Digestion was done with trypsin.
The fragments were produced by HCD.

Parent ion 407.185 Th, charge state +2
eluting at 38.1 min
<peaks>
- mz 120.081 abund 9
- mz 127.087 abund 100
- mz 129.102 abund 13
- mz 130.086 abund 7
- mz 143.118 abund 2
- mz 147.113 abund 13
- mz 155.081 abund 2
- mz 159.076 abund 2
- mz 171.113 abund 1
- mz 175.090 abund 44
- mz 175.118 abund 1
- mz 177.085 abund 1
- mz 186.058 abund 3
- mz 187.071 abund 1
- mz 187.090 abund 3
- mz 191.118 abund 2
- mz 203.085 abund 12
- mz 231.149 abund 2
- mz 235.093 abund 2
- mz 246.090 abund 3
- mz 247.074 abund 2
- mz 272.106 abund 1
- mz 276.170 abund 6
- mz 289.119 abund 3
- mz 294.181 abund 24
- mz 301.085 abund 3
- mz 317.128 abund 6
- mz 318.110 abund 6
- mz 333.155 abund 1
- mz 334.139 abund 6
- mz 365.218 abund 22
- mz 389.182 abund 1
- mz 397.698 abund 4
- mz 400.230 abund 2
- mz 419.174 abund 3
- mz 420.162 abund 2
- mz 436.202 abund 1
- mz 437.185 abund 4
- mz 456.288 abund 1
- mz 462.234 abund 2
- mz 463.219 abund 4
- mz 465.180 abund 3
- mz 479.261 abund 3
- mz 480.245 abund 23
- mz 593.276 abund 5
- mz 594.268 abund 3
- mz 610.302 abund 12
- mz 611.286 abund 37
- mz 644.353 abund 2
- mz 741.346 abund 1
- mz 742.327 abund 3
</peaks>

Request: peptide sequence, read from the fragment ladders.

From precursor m/z 407.185 and charge 2+, the neutral mass comes to 812.355 Da.

y ions: C-terminus first, starting mass water plus a proton (19.018):
y1 147.113: +128.095 = K
y2 294.181: +147.068 = F
y3 365.218: +71.037 = A
y4 480.245: +115.027 = tentatively D
y5 611.286: +131.041 = M
y6 742.327: +131.041 = M
How far from the last y ion to MH+? 71.04 = A

That gives AMM[115.027]AFK; these steps do not settle the rest.

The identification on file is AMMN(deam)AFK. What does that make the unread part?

The gap of 115.027 is N(deam), calculated 115.027.
The peptide's calculated mass is 812.356 Da.

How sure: secure, 99%
Ions assigned: 147.11 = y1 | 294.18 = y2 | 365.22 = y3 | 480.25 = y4 | 611.29 = y5 | 742.33 = y6 | 203.09 = b2 | 129.10 = y1-H2O | 130.09 = y1-NH3 | 276.17 = y2-H2O | 462.23 = y4-H2O | 463.22 = y4-NH3 | 175.09 = a2 | 159.08 = int N(deam)A-CO | 187.07 = int N(deam)A | 247.07 = int MN(deam) | 318.11 = int MN(deam)A | 334.14 = int N(deam)AF | 465.18 = int MN(deam)AF | 120.08 = immonium F